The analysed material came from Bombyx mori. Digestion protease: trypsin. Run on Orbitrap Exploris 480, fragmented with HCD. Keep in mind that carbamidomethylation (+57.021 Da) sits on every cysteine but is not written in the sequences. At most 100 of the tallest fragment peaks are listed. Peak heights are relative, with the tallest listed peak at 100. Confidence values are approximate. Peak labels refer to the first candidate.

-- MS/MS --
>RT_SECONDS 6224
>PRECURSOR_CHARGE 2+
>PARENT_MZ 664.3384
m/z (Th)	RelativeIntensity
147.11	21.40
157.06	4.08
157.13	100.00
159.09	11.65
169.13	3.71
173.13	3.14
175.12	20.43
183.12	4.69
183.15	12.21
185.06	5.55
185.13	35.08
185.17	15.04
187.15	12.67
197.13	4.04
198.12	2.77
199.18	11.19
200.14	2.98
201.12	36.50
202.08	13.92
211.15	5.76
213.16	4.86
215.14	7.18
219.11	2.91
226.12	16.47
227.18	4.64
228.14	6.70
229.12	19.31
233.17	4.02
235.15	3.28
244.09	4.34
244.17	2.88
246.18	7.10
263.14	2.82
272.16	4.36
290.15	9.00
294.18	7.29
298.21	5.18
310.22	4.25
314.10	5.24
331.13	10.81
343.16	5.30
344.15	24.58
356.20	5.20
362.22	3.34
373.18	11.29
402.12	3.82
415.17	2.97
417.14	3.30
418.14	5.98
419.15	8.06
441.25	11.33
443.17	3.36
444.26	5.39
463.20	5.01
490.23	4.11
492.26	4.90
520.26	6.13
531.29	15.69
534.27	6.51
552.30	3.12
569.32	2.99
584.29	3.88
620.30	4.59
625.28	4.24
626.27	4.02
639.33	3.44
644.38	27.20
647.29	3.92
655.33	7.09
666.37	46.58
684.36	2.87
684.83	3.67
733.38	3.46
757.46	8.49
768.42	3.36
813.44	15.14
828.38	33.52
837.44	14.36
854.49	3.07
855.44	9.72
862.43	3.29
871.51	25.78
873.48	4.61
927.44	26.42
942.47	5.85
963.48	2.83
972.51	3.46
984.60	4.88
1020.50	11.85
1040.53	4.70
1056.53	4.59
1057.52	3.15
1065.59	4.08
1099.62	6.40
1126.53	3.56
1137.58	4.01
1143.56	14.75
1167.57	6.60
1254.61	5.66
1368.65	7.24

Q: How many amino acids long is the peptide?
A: Peptide length = 11 residues.

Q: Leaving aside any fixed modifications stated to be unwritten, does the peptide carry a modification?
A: Modifications to report: none.

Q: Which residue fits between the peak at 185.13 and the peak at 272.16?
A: The gap amounts to 87.03; the matching residue is serine (S) at residue mass 87.03.

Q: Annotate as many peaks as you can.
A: 147.11 y1 +K | 294.18 y2 +F | 441.25 y3 +F | 569.32 y4 +Q | 666.37 y5 +P | 813.44 y6 +F | 942.47 y7 +E | 1056.53 y8 +N | 1143.56 y9 +S | 185.13 b2 +AI | 272.16 b3 +S | 520.26 y8-NH3++ | 1126.53 y9-NH3 | 620.30 y10-NH3++ | 157.13 a2 | 244.17 a3 | 331.13 internal-SNE

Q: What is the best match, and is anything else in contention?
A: AISNEFPQFFK
Match confidence: high
Probable co-eluting peptide: AIIITINSFGTELSKDDR, 3+, precursor 665.03. Ions: 175.12 y1 | 290.15 y2 | 298.21 b3 | 862.43 y7 | 963.48 y8 | 1020.50 y9 | 1167.57 y10 | 1254.61 y11 | 1368.65 y12